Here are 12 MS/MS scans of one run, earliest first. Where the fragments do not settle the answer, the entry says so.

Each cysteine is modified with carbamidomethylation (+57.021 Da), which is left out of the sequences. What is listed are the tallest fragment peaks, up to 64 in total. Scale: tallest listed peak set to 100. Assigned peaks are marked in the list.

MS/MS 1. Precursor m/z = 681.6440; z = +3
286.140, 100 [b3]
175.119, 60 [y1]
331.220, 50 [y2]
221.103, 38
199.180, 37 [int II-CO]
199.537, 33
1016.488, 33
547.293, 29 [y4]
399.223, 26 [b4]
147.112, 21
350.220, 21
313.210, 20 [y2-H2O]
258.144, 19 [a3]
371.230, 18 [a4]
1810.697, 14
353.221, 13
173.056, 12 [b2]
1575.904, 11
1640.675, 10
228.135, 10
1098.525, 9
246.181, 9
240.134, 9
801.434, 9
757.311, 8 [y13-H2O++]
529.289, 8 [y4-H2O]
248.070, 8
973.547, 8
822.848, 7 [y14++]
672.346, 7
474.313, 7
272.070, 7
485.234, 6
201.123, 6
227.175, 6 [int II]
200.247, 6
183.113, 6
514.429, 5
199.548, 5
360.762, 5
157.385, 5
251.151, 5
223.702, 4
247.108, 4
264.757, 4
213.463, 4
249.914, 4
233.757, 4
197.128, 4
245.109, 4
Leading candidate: GDIIIDGGNSEYM[+15.9949]DTDRR (very likely)
Modified residues: oxidation on M13

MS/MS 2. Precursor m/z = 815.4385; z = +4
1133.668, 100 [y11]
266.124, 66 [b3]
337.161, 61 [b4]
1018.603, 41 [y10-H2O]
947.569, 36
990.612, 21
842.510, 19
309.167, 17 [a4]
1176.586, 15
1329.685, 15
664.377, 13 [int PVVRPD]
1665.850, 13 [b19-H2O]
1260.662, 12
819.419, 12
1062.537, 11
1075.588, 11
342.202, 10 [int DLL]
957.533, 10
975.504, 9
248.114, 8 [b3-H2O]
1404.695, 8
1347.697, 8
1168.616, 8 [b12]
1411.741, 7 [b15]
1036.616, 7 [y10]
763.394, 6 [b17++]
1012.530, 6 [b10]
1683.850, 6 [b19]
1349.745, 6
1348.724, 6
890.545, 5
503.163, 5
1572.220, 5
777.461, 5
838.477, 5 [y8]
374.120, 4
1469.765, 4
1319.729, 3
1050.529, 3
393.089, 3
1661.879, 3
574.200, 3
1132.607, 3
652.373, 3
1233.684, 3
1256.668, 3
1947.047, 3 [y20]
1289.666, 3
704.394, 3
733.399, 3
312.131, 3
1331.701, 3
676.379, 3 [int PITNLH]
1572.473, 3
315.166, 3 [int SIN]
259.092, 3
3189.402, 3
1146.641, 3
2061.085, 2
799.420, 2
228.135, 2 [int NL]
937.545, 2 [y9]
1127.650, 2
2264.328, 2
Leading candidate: AGHAPITNLHGVSGVGGASINSQPVVRPDLLGAP (very likely)
Modified residues: none

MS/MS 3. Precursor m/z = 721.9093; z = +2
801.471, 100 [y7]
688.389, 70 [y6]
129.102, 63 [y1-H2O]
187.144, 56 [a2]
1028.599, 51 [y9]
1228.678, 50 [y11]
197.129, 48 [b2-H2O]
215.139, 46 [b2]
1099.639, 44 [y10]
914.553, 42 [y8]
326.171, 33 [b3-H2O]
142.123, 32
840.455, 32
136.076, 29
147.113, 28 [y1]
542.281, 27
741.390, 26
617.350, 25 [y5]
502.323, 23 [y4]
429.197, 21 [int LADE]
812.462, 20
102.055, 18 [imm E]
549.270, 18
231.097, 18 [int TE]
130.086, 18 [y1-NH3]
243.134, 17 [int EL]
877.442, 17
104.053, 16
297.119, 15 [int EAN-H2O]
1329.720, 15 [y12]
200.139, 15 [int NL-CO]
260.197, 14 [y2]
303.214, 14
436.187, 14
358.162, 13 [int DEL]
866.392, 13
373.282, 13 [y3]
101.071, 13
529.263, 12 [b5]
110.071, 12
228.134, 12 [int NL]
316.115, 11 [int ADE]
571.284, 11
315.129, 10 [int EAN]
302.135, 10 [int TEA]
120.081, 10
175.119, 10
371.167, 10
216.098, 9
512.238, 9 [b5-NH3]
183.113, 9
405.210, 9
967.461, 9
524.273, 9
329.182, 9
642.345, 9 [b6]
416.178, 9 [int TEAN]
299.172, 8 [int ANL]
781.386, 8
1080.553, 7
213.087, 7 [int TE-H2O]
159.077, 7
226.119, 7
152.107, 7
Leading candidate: ITEANLLADELIK (near certain)
Modified residues: none
Probably mixed in: GANHMQQVSTSEKPTIAIITNLLCEK (4+), giving y3 436.187, y4 549.270, b8 866.392, y7 877.442

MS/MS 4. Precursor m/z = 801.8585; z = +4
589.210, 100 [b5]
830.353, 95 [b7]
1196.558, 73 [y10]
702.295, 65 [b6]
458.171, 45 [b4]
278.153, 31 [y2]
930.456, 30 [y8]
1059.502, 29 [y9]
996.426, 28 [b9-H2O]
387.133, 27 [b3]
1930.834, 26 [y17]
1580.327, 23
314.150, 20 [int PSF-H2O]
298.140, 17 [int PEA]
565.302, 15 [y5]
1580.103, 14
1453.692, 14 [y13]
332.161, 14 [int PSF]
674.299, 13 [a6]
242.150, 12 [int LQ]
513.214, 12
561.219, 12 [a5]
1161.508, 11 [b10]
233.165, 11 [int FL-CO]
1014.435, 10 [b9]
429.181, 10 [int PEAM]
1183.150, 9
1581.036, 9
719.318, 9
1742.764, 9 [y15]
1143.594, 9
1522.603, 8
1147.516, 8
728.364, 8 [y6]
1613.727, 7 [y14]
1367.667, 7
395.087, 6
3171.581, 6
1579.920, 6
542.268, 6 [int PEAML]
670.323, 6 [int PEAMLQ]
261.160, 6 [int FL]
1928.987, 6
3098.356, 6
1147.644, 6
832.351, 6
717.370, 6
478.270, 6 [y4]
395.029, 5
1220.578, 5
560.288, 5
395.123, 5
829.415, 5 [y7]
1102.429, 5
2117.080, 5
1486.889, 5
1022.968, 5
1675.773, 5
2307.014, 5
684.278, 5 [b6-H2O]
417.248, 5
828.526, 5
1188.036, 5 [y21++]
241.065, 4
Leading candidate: CPEAMLQPSFLGMECSGIHETTYSSIMK (near certain)
Modified residues: only the fixed ones

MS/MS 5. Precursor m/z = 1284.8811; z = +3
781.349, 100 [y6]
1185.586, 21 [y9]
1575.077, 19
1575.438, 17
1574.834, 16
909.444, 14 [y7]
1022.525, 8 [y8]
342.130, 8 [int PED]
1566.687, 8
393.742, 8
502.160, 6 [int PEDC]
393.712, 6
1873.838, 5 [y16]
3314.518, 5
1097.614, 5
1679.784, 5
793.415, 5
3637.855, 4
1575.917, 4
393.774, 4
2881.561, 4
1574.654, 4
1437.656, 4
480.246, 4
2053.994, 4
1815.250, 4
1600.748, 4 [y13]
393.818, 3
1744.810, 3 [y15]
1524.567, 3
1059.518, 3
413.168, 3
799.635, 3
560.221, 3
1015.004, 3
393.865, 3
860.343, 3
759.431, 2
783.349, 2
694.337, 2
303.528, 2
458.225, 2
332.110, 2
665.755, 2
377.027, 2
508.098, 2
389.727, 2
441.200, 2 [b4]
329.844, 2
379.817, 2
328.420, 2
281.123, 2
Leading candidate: VPEDCPMWNFDGSSTGQAEGSNSDVYLKPCAMFR (toss-up)

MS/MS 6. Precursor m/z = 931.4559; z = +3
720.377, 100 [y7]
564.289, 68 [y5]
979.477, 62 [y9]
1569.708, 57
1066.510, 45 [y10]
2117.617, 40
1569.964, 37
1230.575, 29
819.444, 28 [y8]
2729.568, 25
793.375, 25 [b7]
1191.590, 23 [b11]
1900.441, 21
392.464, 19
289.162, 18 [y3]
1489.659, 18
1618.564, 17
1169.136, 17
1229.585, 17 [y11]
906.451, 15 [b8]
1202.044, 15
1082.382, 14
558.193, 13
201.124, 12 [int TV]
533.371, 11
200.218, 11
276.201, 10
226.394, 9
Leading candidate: KEDYGTVIGIDLGTTYSCVGVFQGGR (very likely)
Modified residues: only the fixed ones

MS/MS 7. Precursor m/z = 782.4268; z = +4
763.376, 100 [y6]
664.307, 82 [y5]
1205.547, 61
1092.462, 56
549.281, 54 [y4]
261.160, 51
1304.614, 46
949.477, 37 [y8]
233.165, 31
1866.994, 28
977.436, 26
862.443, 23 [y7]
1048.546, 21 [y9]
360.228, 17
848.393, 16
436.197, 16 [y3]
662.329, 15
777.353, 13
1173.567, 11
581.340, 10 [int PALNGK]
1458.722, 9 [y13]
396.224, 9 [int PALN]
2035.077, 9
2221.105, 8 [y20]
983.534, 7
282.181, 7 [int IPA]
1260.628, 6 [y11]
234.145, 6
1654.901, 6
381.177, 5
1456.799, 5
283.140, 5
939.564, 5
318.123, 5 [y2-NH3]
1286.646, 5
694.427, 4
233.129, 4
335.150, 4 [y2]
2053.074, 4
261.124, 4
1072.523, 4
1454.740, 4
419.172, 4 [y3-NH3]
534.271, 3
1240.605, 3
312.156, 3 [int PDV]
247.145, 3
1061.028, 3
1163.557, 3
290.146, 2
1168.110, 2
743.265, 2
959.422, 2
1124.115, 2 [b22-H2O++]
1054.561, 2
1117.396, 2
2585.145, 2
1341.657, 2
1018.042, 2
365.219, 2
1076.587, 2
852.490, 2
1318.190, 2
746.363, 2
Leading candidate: VIPALNGKLTGMAFRVPTPDVSVVDLTCR (very likely)
Modified residues: only the fixed ones
Probably mixed in: IFVLDEADQMLDR (2+), giving b2 261.160, y2 290.146, b3 360.228, y4 534.271, y5 662.329, y6 777.353, y7 848.393, y8 977.436, y9 1092.462, y10 1205.547, y11 1304.614

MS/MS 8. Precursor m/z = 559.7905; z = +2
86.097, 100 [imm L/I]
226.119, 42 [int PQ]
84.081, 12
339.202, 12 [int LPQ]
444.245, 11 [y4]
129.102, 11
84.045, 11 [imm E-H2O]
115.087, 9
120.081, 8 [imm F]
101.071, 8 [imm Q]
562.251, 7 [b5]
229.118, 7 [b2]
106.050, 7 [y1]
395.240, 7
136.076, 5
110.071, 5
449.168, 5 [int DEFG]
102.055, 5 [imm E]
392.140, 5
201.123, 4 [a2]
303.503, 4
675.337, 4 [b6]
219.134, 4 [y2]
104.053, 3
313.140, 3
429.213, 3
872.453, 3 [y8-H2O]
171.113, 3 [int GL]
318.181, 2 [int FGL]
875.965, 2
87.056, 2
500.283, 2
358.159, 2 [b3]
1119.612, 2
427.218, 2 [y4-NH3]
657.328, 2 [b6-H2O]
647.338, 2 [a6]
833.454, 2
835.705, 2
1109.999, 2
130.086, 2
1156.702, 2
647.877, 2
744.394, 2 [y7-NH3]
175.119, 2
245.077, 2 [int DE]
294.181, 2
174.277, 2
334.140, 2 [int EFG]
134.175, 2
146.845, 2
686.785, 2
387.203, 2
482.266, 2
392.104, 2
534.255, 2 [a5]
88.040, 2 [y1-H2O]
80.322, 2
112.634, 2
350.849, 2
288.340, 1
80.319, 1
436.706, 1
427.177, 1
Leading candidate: LDEFGLPQIS (near certain)
Modified residues: none

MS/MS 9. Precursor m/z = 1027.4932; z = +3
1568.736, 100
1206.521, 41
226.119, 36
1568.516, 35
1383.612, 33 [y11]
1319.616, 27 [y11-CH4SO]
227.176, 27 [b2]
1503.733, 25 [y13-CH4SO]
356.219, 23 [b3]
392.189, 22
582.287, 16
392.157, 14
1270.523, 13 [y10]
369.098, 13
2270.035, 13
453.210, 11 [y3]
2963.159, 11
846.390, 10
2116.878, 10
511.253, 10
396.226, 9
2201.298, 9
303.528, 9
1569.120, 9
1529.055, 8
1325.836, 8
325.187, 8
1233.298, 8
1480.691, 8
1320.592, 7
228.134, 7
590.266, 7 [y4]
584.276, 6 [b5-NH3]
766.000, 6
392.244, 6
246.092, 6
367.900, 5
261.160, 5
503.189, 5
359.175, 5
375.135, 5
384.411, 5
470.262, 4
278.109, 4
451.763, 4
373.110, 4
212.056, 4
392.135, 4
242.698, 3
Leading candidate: LLEMNLMSAPQVADAILGNQM[+15.9949]FSHYDR (toss-up)

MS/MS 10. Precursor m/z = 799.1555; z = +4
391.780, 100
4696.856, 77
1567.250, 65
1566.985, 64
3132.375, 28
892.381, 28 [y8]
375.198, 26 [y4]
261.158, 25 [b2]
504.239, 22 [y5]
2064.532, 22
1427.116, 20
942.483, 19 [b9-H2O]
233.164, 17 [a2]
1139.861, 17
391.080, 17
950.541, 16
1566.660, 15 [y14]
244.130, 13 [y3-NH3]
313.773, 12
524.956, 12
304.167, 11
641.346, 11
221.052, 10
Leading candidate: IFVDDGLLSLVVLDKGPDYLECEVENGGK (toss-up)

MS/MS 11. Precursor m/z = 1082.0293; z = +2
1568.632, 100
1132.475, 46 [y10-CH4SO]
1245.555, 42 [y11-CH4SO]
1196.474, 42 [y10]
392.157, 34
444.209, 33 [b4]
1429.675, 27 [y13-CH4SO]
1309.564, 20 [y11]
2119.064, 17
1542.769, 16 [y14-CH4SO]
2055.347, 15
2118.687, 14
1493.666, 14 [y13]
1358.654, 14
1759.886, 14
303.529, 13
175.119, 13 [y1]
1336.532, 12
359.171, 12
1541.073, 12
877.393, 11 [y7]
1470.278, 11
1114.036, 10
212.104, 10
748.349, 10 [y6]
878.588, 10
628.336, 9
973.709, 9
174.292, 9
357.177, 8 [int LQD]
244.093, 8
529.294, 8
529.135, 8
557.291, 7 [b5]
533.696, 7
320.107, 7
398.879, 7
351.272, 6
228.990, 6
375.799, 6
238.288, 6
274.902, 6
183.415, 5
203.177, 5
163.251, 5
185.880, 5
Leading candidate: SLQDIIAILGM[+15.9949]DELSEEDR (very likely)
Modified residues: oxidation on M11

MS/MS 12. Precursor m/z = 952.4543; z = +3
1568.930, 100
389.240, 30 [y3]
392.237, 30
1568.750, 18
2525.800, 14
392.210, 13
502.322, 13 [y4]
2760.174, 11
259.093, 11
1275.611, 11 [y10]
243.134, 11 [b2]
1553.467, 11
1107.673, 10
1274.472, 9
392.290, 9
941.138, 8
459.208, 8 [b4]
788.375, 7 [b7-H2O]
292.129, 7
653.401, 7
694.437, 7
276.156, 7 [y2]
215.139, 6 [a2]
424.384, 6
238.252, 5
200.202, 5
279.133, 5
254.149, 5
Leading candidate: LEESLAYQDFIDGVEEEEAWILEK (very likely)
Modified residues: none

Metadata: Sample organism: Schistosoma mansoni. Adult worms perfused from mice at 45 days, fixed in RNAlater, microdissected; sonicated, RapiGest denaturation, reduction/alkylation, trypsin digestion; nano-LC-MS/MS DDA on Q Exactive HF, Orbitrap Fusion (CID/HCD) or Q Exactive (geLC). Sample conditions: material: esophageal fragment; time: adult, 45 days after mouse infection. Protein digestion was performed with trypsin.